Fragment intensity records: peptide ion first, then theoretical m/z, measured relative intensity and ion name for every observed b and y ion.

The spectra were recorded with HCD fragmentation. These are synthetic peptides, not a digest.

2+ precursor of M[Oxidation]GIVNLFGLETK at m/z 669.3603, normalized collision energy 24
318.148 (rel. 100) [b3]
1020.572 (rel. 99) [y9]
921.504 (rel. 60) [y8]
694.377 (rel. 41) [y6]
417.217 (rel. 23) [b4]
205.064 (rel. 23) [b2]
547.309 (rel. 23) [y5]
807.461 (rel. 15) [y7]
377.203 (rel. 15) [y3]
248.160 (rel. 14) [y2]
147.113 (rel. 13) [y1]
644.344 (rel. 13) [b6]
1190.678 (rel. 12) [y11]
1133.656 (rel. 11) [y10]
531.260 (rel. 9) [b5]
791.412 (rel. 7) [b7]
490.287 (rel. 6) [y4]

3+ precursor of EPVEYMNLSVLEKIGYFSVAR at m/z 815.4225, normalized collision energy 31
799.410 (rel. 100) [y7]
913.995 (rel. 82) [y16²⁺]
995.527 (rel. 80) [y17²⁺]
848.475 (rel. 57) [y15²⁺]
912.494 (rel. 49) [y8]
734.912 (rel. 40) [y13²⁺]
1060.048 (rel. 35) [y18²⁺]
1040.589 (rel. 35) [y9]
1282.715 (rel. 31) [y11]
791.454 (rel. 26) [y14²⁺]
175.119 (rel. 25) [y1]
1169.631 (rel. 25) [y10]
742.388 (rel. 19) [y6]
579.325 (rel. 18) [y5]
1109.583 (rel. 16) [y19²⁺]
641.861 (rel. 15) [y11²⁺]
1468.816 (rel. 13) [y13]
691.396 (rel. 11) [y12²⁺]
520.798 (rel. 9) [y9²⁺]
585.319 (rel. 9) [y10²⁺]
227.103 (rel. 8) [b2]
749.317 (rel. 7) [b6]
326.171 (rel. 6) [b3]
432.257 (rel. 5) [y4]
455.214 (rel. 5) [b4]

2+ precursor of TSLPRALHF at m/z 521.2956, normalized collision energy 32
740.420 (rel. 100) [y6]
739.446 (rel. 91) [b7]
303.145 (rel. 28) [y2]
438.756 (rel. 24) [b8²⁺]
189.087 (rel. 22) [b2]
853.504 (rel. 17) [y7]
370.714 (rel. 14) [y6²⁺]
166.086 (rel. 13) [y1]
626.362 (rel. 13) [b6]
427.256 (rel. 13) [y7²⁺]
876.505 (rel. 12) [b8]
940.536 (rel. 11) [y8]
470.772 (rel. 9) [y8²⁺]
643.367 (rel. 5) [y5]
555.325 (rel. 3) [b5]
487.266 (rel. 2) [y4]
313.685 (rel. 1) [b6²⁺]
370.227 (rel. 1) [b7²⁺]

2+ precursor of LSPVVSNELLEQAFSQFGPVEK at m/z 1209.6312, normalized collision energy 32
529.298 (rel. 100) [y5]
676.366 (rel. 61) [y6]
1109.563 (rel. 55) [y10]
1109.573 (rel. 55) [y20²⁺]
891.457 (rel. 55) [y8]
472.277 (rel. 54) [y4]
1366.664 (rel. 48) [y12]
1038.526 (rel. 44) [y9]
1479.748 (rel. 40) [y13]
397.245 (rel. 32) [b4]
1237.621 (rel. 29) [y11]
1592.832 (rel. 22) [y14]
804.425 (rel. 21) [y7]
496.313 (rel. 21) [b5]
276.155 (rel. 20) [y2]
826.430 (rel. 17) [b8]
1922.949 (rel. 13) [y17]
939.515 (rel. 12) [b9]
1721.875 (rel. 8) [y15]
298.176 (rel. 8) [b3]
201.123 (rel. 7) [b2]
1835.917 (rel. 7) [y16]
1052.599 (rel. 6) [b10]
583.345 (rel. 5) [b6]
147.113 (rel. 5) [y1]
1181.641 (rel. 4) [b11]
1309.700 (rel. 3) [b12]
697.388 (rel. 3) [b7]
375.224 (rel. 3) [y3]

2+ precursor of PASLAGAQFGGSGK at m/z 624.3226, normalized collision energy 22
808.395 (rel. 100) [y9]
879.432 (rel. 68) [y10]
440.250 (rel. 53) [b5]
1079.548 (rel. 46) [y12]
169.097 (rel. 44) [b2]
369.213 (rel. 35) [b4]
256.129 (rel. 34) [b3]
680.336 (rel. 17) [y7]
552.278 (rel. 17) [y6]
992.516 (rel. 16) [y11]
751.373 (rel. 15) [y8]
405.209 (rel. 12) [y5]
1150.585 (rel. 10) [y13]
568.309 (rel. 9) [b7]
696.367 (rel. 8) [b8]
540.278 (rel. 7) [y12²⁺]
204.134 (rel. 6) [y2]
497.272 (rel. 5) [b6]
843.436 (rel. 5) [b9]
348.188 (rel. 4) [y4]
291.166 (rel. 4) [y3]
1044.511 (rel. 3) [b12]
575.796 (rel. 3) [y13²⁺]
147.113 (rel. 2) [y1]
957.479 (rel. 1) [b11]
900.457 (rel. 1) [b10]
1101.532 (rel. 1) [b13]
496.762 (rel. 1) [y11²⁺]

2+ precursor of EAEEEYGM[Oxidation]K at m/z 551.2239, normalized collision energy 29
147.113 (rel. 100) [y1]
514.233 (rel. 83) [y4]
351.170 (rel. 77) [y3]
643.276 (rel. 57) [y5]
772.318 (rel. 48) [y6]
901.361 (rel. 41) [y7]
201.087 (rel. 32) [b2]
294.148 (rel. 6) [y2]
330.130 (rel. 6) [b3]

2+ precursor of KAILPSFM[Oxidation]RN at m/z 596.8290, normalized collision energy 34
767.350 (rel. 100) [y6]
426.307 (rel. 45) [b4]
313.223 (rel. 28) [b3]
880.435 (rel. 24) [y7]
993.519 (rel. 17) [y8]
1064.556 (rel. 12) [y9]
200.139 (rel. 12) [b2]
384.179 (rel. 9) [y6²⁺]
670.298 (rel. 6) [y5]
133.061 (rel. 3) [y1]
440.721 (rel. 2) [y7²⁺]
289.162 (rel. 1) [y2]